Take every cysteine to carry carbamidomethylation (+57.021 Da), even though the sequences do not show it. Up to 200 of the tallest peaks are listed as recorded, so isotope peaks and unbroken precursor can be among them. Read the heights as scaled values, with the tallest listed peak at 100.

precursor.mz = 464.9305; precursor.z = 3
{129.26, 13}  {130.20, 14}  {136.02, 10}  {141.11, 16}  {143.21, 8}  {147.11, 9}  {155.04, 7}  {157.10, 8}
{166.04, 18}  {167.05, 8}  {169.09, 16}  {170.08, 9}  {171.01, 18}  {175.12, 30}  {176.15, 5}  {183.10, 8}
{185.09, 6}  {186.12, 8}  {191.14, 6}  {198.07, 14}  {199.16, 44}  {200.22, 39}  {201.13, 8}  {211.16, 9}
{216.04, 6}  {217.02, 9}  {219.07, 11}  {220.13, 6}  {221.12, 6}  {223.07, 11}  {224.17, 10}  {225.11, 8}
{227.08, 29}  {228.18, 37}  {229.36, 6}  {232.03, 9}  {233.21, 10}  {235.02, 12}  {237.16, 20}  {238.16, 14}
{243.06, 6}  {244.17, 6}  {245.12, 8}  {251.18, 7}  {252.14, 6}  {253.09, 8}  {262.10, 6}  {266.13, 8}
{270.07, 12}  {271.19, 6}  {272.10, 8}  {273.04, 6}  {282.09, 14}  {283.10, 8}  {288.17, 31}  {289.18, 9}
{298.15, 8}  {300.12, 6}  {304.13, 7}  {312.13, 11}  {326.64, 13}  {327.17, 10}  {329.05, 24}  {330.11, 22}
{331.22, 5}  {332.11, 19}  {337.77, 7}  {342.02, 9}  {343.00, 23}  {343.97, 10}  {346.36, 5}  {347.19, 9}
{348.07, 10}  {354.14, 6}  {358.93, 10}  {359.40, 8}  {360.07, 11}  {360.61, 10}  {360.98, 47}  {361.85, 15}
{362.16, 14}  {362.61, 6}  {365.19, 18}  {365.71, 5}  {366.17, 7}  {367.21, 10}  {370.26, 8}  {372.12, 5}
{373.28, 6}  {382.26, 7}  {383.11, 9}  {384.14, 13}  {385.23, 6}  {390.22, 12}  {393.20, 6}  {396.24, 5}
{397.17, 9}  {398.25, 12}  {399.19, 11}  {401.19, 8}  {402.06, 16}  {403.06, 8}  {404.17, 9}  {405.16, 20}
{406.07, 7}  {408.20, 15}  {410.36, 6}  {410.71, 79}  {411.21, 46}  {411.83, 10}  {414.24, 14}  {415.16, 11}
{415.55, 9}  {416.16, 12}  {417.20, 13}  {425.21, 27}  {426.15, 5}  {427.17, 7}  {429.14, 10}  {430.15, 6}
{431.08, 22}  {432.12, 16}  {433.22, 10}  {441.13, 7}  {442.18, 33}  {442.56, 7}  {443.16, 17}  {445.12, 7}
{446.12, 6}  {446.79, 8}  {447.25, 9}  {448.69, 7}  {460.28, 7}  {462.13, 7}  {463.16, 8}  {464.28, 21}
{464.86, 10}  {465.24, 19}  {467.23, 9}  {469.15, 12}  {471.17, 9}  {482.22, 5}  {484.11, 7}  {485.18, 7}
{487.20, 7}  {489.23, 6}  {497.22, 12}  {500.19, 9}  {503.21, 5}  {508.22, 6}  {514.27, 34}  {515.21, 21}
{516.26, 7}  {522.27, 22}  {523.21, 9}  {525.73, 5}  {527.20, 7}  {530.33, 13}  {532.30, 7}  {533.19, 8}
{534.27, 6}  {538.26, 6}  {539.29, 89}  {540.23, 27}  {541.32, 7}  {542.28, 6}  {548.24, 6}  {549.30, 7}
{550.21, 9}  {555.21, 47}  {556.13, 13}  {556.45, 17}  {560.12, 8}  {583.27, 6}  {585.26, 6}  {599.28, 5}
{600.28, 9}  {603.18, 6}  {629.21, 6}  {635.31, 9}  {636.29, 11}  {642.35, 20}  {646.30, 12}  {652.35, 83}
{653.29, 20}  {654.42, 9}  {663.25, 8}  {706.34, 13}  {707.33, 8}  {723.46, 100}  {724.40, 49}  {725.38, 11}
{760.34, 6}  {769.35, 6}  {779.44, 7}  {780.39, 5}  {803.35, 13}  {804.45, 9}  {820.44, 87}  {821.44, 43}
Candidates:
- QSMLLPAINHLR (high)
Modified residues: none; Elemental formula: C61H105N19O16S; Error: -0.8 ppm; Explained intensity: 27%; Cleavages seen: 10 of 11; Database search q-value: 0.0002; Source protein: ATP phosphoribosyltransferase (hisG, Q118Q1); Location: 296-307; Species: Trichodesmium erythraeum; Precursor neutral mass: 1391.770 Da; Order not shown by the fragments: Q1-S2
Labelled peaks: 175.12 y1 | 198.07 b2-H2O | 216.04 b2 | 288.17 y2 | 347.19 b3 | 410.71 y7++ | 425.21 y3 | 426.15 y3 iso1 | 442.18 b4-H2O | 460.28 b4 | 467.23 y8++ | 539.29 y4 | 540.23 y4 iso1 | 652.35 y5 | 653.29 y5 iso1 | 723.46 y6 | 724.40 y6 iso1 | 820.44 y7 | 821.44 y7 iso1

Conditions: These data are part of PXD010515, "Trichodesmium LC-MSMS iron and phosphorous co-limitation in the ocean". Derived from Trichodesmium erythraeum IMS101. Conditions of this sample: strain: IMS101. Proteolytic enzyme: trypsin. Recorded on Orbitrap Fusion. Fragment masses are of low resolution, good to about 0.5 m/z.